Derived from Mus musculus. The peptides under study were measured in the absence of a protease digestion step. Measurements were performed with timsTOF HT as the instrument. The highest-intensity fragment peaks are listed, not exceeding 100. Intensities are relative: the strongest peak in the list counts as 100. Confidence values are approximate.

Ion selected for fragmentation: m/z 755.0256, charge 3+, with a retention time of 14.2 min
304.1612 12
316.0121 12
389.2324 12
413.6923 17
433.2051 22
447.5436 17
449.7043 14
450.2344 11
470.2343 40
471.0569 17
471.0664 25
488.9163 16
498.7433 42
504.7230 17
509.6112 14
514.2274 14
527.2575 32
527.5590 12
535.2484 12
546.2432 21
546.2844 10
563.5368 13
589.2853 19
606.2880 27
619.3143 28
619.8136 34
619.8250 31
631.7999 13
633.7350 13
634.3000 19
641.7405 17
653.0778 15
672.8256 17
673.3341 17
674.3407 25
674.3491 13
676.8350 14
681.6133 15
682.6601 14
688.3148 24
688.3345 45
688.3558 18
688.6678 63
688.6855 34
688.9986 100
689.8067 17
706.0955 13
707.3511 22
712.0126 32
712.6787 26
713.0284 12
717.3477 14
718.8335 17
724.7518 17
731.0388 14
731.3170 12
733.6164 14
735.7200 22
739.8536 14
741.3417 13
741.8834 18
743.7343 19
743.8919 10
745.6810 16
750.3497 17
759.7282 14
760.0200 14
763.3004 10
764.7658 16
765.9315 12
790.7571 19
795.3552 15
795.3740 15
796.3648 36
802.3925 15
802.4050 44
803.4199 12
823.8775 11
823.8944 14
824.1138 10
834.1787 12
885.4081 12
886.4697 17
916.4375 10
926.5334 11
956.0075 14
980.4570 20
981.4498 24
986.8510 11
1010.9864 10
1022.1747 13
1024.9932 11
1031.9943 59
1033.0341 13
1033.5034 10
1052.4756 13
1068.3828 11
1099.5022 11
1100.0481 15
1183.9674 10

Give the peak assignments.
* 304.16 = y(2)
* 433.21 = y(3)
* 546.28 = y(4)
* 674.35 = y(6)
* 802.41 = y(7)
* 470.23 = y(8)^2+
* 498.74 = y(9)^2+
* 527.26 = y(10)^2+
* 619.31 = y(12)^2+
* 676.84 = y(13)^2+
* 741.34 = y(14)^2+
* 1031.99 = y(20)^2+
* 688.33 = y(20)^3+
* 634.30 = b(13)^2+
* 795.37 = b(16)^2+
* 823.88 = b(17)^2+
* 980.46 = b(20)^2+
* 796.36 = y(16)-H2O^2+
* 504.72 = b(10)-H2O^2+
* 619.81 = y(12)^2+ isotope
* 688.67 = y(20)^3+ isotope
* 689.00 = y(20)^3+ 2nd isotope

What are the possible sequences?
#1 AEPAERGAEDALGGHQGALERE: very strong